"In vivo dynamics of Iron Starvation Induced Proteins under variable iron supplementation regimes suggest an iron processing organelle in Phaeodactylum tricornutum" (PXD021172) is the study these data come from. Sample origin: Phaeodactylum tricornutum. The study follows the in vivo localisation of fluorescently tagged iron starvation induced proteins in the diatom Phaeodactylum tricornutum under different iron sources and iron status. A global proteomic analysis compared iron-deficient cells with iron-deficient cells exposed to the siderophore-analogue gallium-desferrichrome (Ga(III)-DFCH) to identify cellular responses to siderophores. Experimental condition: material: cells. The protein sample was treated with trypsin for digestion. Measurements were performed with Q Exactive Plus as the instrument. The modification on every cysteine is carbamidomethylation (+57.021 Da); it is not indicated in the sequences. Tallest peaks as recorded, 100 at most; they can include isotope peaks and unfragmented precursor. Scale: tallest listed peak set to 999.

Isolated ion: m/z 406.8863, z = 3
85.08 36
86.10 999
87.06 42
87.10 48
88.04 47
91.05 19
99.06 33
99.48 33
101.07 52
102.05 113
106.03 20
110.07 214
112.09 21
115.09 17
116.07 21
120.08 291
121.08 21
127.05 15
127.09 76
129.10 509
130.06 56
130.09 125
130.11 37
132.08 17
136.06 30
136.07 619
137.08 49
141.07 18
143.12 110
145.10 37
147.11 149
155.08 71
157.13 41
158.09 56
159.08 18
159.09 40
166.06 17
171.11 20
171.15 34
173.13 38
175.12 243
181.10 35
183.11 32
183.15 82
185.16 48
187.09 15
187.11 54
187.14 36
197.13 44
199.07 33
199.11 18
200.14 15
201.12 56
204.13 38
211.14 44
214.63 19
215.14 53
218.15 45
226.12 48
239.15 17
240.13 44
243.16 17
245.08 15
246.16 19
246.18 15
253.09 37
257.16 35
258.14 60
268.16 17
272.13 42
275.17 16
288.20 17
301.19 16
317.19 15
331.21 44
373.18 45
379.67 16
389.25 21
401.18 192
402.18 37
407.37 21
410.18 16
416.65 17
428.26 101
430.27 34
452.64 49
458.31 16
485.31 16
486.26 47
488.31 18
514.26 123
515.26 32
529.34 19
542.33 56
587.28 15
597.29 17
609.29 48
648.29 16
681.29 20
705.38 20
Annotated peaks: 86.10 = imm L/I, 87.10 = imm L/I 13C, 88.04 = imm D, 101.07 = imm Q, 102.05 = imm E, 112.09 = imm R-17, 129.10 = y1-18, 130.09 = y1-17, 130.11 = y1-18 13C, 136.07 = imm Y, 137.08 = imm Y 13C, 147.11 = y1, 243.16 = y4^2+, 257.16 = y2-18, 258.14 = y2-17, 268.16 = int GPI, 272.13 = b2, 275.17 = y2, 373.18 = a3, 401.18 = b3, 402.18 = b3 13C, 486.26 = a4, 514.26 = b4, 515.26 = b4 13C, 542.33 = y5, 705.38 = y6
Proposed peptide: RDEIYGPIQK 99%
Molecular formula: C54H87N15O17
Precursor error: -2.8 ppm
Explained intensity: 53%
Backbone bonds with an ion: 7 of 9
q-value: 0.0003
Neutral mass: 1217.637 Da